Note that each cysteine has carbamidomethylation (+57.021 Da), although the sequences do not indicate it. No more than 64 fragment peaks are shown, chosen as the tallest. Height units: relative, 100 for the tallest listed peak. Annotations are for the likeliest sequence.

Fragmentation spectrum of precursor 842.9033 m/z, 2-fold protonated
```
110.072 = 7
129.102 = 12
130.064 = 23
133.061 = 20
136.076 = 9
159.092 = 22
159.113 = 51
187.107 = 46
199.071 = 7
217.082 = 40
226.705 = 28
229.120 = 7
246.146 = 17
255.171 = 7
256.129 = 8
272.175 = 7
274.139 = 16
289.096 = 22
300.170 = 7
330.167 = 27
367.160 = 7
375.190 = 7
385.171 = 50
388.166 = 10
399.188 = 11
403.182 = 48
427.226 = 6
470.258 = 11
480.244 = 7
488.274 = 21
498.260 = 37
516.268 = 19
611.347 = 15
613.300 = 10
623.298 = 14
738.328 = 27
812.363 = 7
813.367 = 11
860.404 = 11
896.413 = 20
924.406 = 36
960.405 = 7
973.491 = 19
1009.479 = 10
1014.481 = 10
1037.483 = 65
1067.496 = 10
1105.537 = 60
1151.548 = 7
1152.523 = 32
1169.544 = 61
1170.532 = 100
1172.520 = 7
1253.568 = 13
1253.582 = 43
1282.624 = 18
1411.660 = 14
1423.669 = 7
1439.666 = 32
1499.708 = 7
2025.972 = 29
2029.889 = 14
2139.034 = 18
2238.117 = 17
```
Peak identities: y1 +N 133.06; y2 +L 246.15; y6 812.36; y9 +PIM[+15.9949] 1169.54; y10 +L 1282.62; y11 +E 1411.66; b2 +SV 187.11; b3 +S 274.14; b4 +E 403.18; b5 +L 516.27; b11 1253.58; b12 +W 1439.67; y2-NH3 229.12; y9-CH4SO 1105.54; y9-NH3 1152.52; b3-H2O 256.13; b4-H2O 385.17; b5-H2O 498.26; a2 159.11; a4 375.19; a5 488.27; SE-H2O internal 199.07; SE internal 217.08; WL-CO internal 272.18; WL internal 300.17; SEL internal 330.17; PIM[+15.9949]HQ internal 623.30; PIM[+15.9949]HQD internal 738.33; immonium H 110.07; immonium W 159.09
First choice: SVSELPIM[+15.9949]HQDWLN, very strong, 99%
Modified residues: oxidation on M8
Molecular formula: C74H113N19O24S
Theoretical neutral mass: 1683.7927 Da
Cleavages seen: 8 of 13
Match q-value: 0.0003
Neutral mass: 1683.792 Da
Order not fixed by the main ion series: S1-V2, P6-M8, H9-D11

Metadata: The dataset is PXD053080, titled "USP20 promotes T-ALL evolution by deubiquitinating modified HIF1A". The sample was obtained from Homo sapiens. Sample conditions: material: cell lysate immunoprecipitate; genotype: USP20-Flag overexpression; treatment: anti-Flag (USP20-Flag) pull-down. Cleaved with trypsin. The experiment used Orbitrap Exploris 480 as its mass spectrometer. Processing: isotope clusters collapsed and converted to charge 1; other peaks left as measured.